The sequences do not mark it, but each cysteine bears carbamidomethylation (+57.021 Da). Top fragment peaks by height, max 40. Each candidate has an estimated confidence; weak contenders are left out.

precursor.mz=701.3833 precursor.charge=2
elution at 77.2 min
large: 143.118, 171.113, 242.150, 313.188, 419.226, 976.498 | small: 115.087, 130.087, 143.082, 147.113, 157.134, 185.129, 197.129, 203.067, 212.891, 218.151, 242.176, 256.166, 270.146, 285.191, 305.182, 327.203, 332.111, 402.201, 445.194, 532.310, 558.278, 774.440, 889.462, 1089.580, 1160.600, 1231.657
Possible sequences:
#1 AVAAISDELLNSAK (prob. 99%)
Calculated mass: 1400.7511 Da
Precursor mass error: +0.7 ppm
Share of listed intensity explained: 92%
Bonds covered: 11 of 13
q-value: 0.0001
Neutral mass: 1400.752 Da
Stretches of unproven order: A1-V2, E8-L9
Annotated peaks: [(147.113, "y1"), (218.151, "y2"), (305.182, "y3"), (419.226, "y4"), (532.310, "y5"), (774.440, "y7"), (889.462, "y8"), (976.498, "y9"), (1089.580, "y10"), (1231.657, "y12"), (171.113, "b2"), (242.150, "b3"), (313.188, "b4"), (130.087, "y1-NH3"), (402.201, "y4-NH3"), (143.118, "a2"), (285.191, "a4"), (115.087, "int AA-CO"), (143.082, "int AA"), (157.134, "int AI-CO"), (185.129, "int AI"), (203.067, "int SD"), (256.166, "int AAI"), (332.111, "int SDE"), (445.194, "int ISDE")]

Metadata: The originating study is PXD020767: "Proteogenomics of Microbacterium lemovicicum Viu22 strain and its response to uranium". Derived from Microbacterium sp. LEw-1055. Conditions of this sample: strain: Viu22. The sample was digested using trypsin. Instrument for these spectra: Q Exactive HF.